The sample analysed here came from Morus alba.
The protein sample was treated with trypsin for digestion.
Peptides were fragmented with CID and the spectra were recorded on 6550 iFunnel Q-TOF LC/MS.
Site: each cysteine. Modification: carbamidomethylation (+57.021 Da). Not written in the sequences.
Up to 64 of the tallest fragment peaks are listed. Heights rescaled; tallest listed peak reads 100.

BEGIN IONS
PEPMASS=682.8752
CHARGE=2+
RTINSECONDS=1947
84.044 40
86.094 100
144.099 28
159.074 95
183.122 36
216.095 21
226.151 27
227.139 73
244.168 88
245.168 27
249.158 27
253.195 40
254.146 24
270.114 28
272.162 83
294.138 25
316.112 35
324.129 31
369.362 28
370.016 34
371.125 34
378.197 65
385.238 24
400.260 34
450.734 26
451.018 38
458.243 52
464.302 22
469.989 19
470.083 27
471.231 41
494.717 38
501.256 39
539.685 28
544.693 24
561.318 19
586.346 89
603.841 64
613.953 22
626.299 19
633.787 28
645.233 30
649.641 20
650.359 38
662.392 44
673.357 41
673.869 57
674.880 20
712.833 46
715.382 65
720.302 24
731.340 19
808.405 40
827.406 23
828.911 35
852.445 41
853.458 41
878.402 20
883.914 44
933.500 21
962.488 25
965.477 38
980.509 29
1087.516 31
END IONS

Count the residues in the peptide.
11 residues in total.

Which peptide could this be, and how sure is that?
SALIQHEWRPK - near certain, 99%

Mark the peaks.
244.168 → y2
400.260 → y3
586.346 → y4
715.382 → y5
852.445 → y6
980.509 → y7
603.841 → y9++
159.074 → b2
272.162 → b3
385.238 → b4
650.359 → b6
965.477 → b8
227.139 → y2-NH3
962.488 → y7-H2O
254.146 → b3-H2O
673.869 → prec-H2O++
84.044 → E-H2O immonium
86.094 → L/I immonium

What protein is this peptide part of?
Mitochondrial outer membrane protein porin of 36 kDa (L484_021090, W9R9M3, Morus notabilis), residues 238 to 248.

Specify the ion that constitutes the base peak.
m/z 86.094 = L/I immonium; the immonium ion of leucine or isoleucine.

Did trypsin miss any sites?
Zero.

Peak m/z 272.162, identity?
That's b3 at m/z 272.162, in other words the first 3 residues (SAL), charge 1+.